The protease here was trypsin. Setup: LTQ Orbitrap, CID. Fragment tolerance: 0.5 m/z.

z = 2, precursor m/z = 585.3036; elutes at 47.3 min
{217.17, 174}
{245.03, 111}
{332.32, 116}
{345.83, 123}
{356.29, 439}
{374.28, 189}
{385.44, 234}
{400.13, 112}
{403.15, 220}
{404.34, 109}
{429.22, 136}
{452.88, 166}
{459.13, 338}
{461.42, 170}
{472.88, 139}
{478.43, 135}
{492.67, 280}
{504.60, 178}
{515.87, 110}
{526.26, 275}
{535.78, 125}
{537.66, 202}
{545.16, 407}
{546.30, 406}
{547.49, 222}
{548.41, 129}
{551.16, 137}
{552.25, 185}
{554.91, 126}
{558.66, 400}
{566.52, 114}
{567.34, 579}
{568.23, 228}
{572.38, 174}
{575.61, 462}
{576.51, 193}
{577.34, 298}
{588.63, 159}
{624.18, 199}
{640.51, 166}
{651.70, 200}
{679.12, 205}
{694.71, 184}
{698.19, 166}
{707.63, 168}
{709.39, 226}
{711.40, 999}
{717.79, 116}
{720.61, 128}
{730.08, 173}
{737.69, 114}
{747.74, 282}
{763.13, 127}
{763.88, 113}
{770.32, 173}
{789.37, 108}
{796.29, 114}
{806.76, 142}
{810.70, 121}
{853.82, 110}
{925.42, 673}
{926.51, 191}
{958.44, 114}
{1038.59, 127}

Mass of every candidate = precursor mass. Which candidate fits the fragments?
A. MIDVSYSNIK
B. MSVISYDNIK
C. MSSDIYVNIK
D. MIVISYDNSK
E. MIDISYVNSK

The answer is MIDVSYSNIK, option A.

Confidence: 0.99
Marked peaks: 217.17 [a2], 245.03 [b2], 356.29 [y3-H2O or y6^2], 374.28 [y3], 459.13 [b4], 461.42 [y4], 709.39 [b6], 711.40 [y6], 796.29 [b7], 925.42 [y8], 926.51 [y8 13C], 1038.59 [y9]